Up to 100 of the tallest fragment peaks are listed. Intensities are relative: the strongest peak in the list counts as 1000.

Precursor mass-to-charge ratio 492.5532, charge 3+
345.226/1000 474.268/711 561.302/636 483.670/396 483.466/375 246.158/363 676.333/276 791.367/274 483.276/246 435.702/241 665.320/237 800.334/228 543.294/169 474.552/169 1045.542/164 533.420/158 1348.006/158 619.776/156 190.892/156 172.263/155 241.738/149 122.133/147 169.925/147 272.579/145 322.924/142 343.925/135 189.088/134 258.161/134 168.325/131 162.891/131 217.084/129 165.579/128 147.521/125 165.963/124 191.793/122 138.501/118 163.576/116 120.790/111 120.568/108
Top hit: M[Oxidation]THAK[Succinyl]DDSEVAR (confidence 99%)
Elemental formula: C58H94N18O25S
Calculated mass: 1474.6358 Da
Mass error: +1.3 ppm
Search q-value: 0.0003
Protein match: External NADH-ubiquinone oxidoreductase 1, mitochondrial (NDE1, P40215)
Location: 463-474
Protein's organism: Saccharomyces cerevisiae
Observed mass: 1474.638 Da
Peak identities: 189.088: int SE-CO, 217.084: int SE, 246.158: y2, 345.226: y3, 474.268: y4, 543.294: y5-H2O, 561.302: y5, 676.333: y6, 791.367: y7, 800.334: b6

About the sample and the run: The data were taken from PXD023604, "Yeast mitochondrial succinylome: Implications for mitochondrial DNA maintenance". Organism of origin: Saccharomyces cerevisiae. Experimental condition: material: mitochondria (mitoplasts); genotype: wild type; extract: anti-succinyllysine enrichment. Digestion was done with trypsin. Instrument: LTQ Orbitrap Elite (fragmentation by HCD).